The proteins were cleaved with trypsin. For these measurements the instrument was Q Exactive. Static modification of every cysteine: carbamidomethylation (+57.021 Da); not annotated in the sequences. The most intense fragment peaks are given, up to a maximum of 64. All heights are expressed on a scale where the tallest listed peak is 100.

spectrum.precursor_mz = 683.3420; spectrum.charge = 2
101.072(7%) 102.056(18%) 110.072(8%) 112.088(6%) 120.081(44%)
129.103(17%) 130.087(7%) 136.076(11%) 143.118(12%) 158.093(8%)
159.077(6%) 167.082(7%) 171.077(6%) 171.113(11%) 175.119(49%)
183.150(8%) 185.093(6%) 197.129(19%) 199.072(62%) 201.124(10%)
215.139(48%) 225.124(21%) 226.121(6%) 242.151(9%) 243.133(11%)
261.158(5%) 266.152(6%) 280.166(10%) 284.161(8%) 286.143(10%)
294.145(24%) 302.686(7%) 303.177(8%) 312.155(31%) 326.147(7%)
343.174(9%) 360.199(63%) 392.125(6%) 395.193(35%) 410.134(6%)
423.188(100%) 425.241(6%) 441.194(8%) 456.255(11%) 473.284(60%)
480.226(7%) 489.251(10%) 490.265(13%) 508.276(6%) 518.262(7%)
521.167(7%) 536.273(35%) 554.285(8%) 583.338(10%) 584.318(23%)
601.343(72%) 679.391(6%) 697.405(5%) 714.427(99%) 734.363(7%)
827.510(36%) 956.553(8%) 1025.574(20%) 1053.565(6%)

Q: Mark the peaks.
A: {"y1": 175.119, "y2": 303.177, "y3": 360.199, "y4": 473.284, "y5": 601.343, "y6": 714.427, "y7": 827.510, "y8": 956.553, "b2": 243.133, "b3": 410.134, "y1-NH3": 158.093, "y3-NH3": 343.174, "y4-NH3": 456.255, "y5-NH3": 584.318, "y6-NH3": 697.405, "y9-H3PO4": 1025.574, "b2-H2O": 225.124, "b3-H3PO4": 312.155, "b3-H2O": 392.125, "b4-H3PO4": 441.194, "b4-H2O": 521.167, "b5-H3PO4": 554.285, "a1": 102.056, "a2": 215.139, "int(LG-CO)": 143.118, "int(LG)": 171.113, "int(LQ)": 242.151, "Q immonium": 101.072, "R-NH3 immonium": 112.088}

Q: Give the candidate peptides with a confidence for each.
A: ELS[+79.9663]ELLQLGQR
Assignment confidence: confident

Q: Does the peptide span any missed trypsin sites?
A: It has none.

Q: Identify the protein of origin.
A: 26S proteasome regulatory subunit RPN2 (rpn-2, Q7S0G3), residues 1102 to 1112.

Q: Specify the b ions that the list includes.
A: b2 and b3.

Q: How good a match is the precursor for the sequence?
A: theoretical_mz=683.3423; error=-0.5 ppm.